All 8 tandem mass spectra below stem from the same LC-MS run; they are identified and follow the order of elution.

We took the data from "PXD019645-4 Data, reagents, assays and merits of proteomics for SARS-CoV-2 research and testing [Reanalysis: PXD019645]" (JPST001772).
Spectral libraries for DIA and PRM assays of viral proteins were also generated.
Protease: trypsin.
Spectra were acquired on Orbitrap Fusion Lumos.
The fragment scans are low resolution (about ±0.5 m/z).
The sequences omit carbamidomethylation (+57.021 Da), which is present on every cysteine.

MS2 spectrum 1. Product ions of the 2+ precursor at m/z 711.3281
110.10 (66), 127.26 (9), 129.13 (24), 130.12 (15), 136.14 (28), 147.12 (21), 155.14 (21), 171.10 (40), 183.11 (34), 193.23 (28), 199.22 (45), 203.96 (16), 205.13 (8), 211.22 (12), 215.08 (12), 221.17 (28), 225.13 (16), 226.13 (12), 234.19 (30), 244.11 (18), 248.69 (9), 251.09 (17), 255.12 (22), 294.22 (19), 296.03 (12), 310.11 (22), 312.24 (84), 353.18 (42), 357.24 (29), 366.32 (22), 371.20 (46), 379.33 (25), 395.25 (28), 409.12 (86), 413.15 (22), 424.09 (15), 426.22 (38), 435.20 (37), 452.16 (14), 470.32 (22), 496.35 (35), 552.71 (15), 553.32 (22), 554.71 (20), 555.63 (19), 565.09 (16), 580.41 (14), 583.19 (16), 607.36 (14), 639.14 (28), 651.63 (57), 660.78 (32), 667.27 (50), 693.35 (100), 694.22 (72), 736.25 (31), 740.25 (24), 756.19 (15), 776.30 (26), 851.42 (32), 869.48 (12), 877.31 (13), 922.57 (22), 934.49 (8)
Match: HM(ox)QSQQLENYK 99%
Modified residues: oxidation on M2
Intensity explained: 17%
Order not fixed by the main ion series: H1-Q3
Assignments: y(1)-H2O = 129.13 | immonium Y = 136.14 | y(1) = 147.12 | y(2) = 310.11 | b(3)-H2O = 395.25 | b(3) = 413.15 | y(3) = 424.09 | b(7)^2+ = 435.20 | y(4) = 553.32 | b(6) = 756.19 | b(7)-H2O = 851.42 | b(7) = 869.48 | y(7) = 922.57

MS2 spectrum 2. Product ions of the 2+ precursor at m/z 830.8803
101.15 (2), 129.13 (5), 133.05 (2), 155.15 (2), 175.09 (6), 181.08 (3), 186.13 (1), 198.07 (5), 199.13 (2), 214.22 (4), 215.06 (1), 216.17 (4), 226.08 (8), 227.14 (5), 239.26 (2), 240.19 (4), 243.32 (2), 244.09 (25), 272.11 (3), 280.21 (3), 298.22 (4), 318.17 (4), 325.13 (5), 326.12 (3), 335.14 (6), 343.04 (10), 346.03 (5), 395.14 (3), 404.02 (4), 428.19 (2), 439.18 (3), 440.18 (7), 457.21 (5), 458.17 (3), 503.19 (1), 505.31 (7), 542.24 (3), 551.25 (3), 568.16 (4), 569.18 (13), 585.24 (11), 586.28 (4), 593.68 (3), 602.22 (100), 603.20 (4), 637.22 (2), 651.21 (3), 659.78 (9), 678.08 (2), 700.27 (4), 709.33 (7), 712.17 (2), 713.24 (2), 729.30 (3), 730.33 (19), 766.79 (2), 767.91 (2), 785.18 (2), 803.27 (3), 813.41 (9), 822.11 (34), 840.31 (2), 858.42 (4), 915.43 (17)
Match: QDVNECGQKPGLCR 99%
Modified residues: only the fixed ones
Intensity explained: 73%
Order not fixed by the main ion series: E5-C6, G11-L12
Assignments: y(1) = 175.09 | b(2)-H2O = 226.08 | b(2) = 244.09 | y(2)-NH3 = 318.17 | b(3)-H2O = 325.13 | y(2) = 335.14 | b(3) = 343.04 | b(4)-H2O = 439.18 | b(4)-NH3 = 440.18 | b(4) = 457.21 | y(4) = 505.31 | b(5)-H2O = 568.16 | b(5)-NH3 = 569.18 | y(5)-NH3 = 585.24 | y(5) = 602.22 | y(5) isotope = 603.20 | y(11)^2+ = 659.78 | y(12)^2+ = 709.33 | b(6)-NH3 = 729.30 | y(6) = 730.33 | y(13)^2+ = 766.79 | b(7)-H2O = 785.18 | b(7) = 803.27 | p-H2O^2+ = 822.11 | y(7) = 858.42 | y(8) = 915.43

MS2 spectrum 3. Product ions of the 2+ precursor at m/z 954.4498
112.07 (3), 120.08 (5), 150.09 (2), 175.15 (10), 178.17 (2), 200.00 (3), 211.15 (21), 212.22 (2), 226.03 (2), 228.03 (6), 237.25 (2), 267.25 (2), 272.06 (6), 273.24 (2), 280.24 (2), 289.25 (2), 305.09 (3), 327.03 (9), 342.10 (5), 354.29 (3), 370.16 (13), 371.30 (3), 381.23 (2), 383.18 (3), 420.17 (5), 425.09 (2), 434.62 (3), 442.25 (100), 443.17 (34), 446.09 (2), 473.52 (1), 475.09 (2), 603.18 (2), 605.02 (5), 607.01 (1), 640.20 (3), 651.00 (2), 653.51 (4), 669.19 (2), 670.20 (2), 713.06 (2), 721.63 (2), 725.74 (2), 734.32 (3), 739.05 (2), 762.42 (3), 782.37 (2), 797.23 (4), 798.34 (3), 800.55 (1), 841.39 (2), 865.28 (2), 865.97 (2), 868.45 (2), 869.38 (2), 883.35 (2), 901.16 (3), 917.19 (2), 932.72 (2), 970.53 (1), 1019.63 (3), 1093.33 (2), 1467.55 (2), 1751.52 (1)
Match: ARVDPTVENEETFMNR 99%
Modified residues: none
Intensity explained: 63%
Order not fixed by the main ion series: A1-R2, P5-T6, V7-E8, N9-E10, E11-F13
Assignments: immonium F = 120.08 | y(1) = 175.15 | a(2) = 200.00 | b(2)-NH3 = 211.15 | b(2) = 228.03 | y(2)-NH3 = 272.06 | y(2) = 289.25 | b(3) = 327.03 | y(3) = 420.17 | b(4)-NH3 = 425.09 | b(4) = 442.25 | b(4) isotope = 443.17 | b(6) = 640.20 | y(13)-H2O^2+ = 782.37 | y(6) = 797.23 | b(8) = 868.45

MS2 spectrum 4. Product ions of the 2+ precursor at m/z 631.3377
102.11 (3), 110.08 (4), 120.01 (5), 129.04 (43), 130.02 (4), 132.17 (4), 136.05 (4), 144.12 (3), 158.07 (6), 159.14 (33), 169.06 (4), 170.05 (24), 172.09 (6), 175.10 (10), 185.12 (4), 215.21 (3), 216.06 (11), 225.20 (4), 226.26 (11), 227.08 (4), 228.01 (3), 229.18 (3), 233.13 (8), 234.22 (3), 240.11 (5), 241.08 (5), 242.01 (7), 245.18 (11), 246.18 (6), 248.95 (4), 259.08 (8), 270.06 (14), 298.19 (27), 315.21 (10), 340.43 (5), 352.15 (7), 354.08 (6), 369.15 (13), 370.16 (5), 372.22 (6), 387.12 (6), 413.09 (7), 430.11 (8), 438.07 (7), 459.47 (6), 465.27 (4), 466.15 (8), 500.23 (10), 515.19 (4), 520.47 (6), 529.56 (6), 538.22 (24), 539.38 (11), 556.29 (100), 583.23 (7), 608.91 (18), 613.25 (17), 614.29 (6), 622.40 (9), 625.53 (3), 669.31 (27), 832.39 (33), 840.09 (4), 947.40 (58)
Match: WKDYLPVGQR 99%
Modified residues: none
Intensity explained: 44%
Order not fixed by the main ion series: W1-K2, P6-Q9
Assignments: immonium Y = 136.05 | y(1)-NH3 = 158.07 | y(1) = 175.10 | b(2)-NH3 = 298.19 | b(2) = 315.21 | b(3)-NH3 = 413.09 | b(3) = 430.11 | y(9)^2+ or y(5)-H2O = 538.22 | y(5) = 556.29 | p-H2O^2+ = 622.40 | y(6) = 669.31 | y(7) = 832.39 | y(8) = 947.40

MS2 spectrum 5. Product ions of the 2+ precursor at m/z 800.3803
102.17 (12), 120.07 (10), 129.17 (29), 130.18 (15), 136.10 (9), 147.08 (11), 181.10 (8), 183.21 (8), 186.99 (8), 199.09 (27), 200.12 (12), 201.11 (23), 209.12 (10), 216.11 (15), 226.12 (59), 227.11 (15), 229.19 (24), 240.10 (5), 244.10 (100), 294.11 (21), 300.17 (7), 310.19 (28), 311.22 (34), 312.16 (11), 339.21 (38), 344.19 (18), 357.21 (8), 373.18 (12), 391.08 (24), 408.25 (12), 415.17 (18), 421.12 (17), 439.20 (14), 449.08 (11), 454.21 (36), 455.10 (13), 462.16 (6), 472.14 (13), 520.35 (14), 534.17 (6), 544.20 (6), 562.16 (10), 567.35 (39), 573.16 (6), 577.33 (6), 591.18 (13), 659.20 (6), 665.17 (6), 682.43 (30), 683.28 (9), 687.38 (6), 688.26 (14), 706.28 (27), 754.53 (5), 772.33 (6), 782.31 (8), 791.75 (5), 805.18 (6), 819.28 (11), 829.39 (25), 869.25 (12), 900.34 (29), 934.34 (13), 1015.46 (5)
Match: ENIDIDAFDKEYK 99%
Modified residues: none
Intensity explained: 49%
Order not fixed by the main ion series: E1-N2, I5-A7
Assignments: a(1) = 102.17 | immonium F = 120.07 | y(1)-H2O = 129.17 | immonium Y = 136.10 | y(1) = 147.08 | a(2) = 216.11 | b(2)-H2O = 226.12 | b(2) = 244.10 | y(2) = 310.19 | b(3)-H2O = 339.21 | b(3) = 357.21 | y(6)^2+ = 415.17 | y(3) = 439.20 | b(4)-H2O = 454.21 | b(4) = 472.14 | y(4) = 567.35 | y(5) = 682.43 | y(6) = 829.39 | y(7) or b(8)-H2O = 900.34

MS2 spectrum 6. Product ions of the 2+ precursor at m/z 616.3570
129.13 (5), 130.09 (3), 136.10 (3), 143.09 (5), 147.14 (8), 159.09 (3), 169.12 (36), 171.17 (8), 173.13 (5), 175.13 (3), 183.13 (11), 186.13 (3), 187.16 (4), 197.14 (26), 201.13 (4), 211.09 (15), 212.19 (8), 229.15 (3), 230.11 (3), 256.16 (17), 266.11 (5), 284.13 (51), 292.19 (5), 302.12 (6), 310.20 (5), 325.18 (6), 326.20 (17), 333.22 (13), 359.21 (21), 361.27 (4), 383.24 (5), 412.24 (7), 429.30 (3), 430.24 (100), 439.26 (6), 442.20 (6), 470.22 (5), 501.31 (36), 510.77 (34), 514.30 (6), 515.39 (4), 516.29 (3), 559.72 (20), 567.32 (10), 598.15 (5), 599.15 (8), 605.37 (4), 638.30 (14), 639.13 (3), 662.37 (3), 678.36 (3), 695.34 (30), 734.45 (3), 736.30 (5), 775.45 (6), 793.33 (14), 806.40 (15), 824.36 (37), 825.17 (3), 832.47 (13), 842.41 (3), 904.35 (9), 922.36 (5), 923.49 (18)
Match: VATQGGIMITIK 90%
Modified residues: none
Intensity explained: 11%
Order not fixed by the main ion series: T3-Q4, M8-I9, T10-I11
Assignments: y(1)-H2O = 129.13 | a(2) = 143.09 | y(1) = 147.14 | b(2) = 171.17 | y(3) = 361.27 | b(4)-NH3 = 383.24 | a(5) = 429.30 | b(5)-H2O = 439.26 | b(6) = 514.30 | y(11)^2+ = 567.32 | y(5) = 605.37 | y(7) = 775.45 | y(8) = 832.47

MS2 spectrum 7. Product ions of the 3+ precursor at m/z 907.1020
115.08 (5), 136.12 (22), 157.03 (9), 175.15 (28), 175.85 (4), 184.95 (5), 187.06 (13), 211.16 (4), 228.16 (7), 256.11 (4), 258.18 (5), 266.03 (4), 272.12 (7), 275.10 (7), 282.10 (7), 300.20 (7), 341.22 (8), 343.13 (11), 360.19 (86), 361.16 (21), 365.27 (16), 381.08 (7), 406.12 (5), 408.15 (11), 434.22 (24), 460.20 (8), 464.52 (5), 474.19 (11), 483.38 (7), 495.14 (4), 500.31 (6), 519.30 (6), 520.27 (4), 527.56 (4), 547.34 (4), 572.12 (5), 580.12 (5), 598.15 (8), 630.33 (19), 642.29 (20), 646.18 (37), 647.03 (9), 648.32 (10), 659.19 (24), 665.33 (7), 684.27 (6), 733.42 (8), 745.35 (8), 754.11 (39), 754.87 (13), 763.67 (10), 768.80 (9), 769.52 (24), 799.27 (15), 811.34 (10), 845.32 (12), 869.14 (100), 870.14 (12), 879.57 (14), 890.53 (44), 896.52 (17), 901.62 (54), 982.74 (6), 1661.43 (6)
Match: DAIDREVEAVDSEYQLARPSDANR 99%
Modified residues: none
Intensity explained: 51%
Order not fixed by the main ion series: D4-V7, A9-D11, Y14-A17, P19-D21, A22-N23
Assignments: immonium Y = 136.12 | y(1)-H2O = 157.03 | y(1) = 175.15 | b(2) = 187.06 | b(3)-H2O = 282.10 | b(3) = 300.20 | y(3)-NH3 = 343.13 | y(3) = 360.19 | y(3) isotope = 361.16 | y(7)^2+ = 408.15 | y(12)^3+ = 474.19 | y(11)^2+ = 646.18 | y(6) = 659.19 | y(13)^2+ = 754.11 | b(7) = 799.27 | y(14)^2+ or b(22)^3+ = 811.34 | y(22)^3+ = 845.32 | y(23)^3+ = 869.14 | y(16)^2+ = 896.52

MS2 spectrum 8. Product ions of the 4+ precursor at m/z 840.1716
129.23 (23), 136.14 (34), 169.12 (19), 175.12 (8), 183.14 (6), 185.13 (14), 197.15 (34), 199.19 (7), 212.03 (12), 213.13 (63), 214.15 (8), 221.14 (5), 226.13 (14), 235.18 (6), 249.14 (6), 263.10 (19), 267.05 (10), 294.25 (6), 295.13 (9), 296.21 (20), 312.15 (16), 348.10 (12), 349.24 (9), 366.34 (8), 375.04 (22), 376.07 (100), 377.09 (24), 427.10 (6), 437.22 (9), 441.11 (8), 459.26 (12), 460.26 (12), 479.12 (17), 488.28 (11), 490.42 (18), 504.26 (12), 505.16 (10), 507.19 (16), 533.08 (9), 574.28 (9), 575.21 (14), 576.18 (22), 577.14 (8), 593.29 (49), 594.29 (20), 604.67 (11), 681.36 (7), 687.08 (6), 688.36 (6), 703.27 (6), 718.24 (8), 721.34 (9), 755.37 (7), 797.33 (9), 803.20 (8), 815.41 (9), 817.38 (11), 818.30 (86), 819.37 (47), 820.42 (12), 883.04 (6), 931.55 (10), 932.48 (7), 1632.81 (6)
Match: M(ox)DLEKPNYIVPDYMPVVYDKLPQPPSHR 90%
Modified residues: oxidation on M1
Intensity explained: 54%
Order not fixed by the main ion series: M1-D2, E4-Y8, I9-P11, D12-M14, P15-K20, P24-S26
Assignments: immonium Y = 136.14 | y(1) = 175.12 | a(2) = 235.18 | b(2) = 263.10 | y(2)-H2O = 294.25 | y(2)-NH3 = 295.13 | y(2) = 312.15 | a(3) = 348.10 | b(3) = 376.07 | b(3) isotope = 377.09 | y(4)-NH3 = 479.12 | b(8)^2+ = 504.26 | y(5)-H2O = 575.21 | y(5)-NH3 = 576.18 | y(5)-NH3 isotope = 577.14 | y(5) = 593.29 | y(5) isotope = 594.29 | y(17)^3+ = 681.36 | y(6)-H2O = 703.27 | y(6) = 721.34 | y(14)^2+ = 817.38 | y(7) = 818.30 | y(7) isotope = 819.37 | y(8) = 931.55 | y(8) isotope = 932.48 | y(14) = 1632.81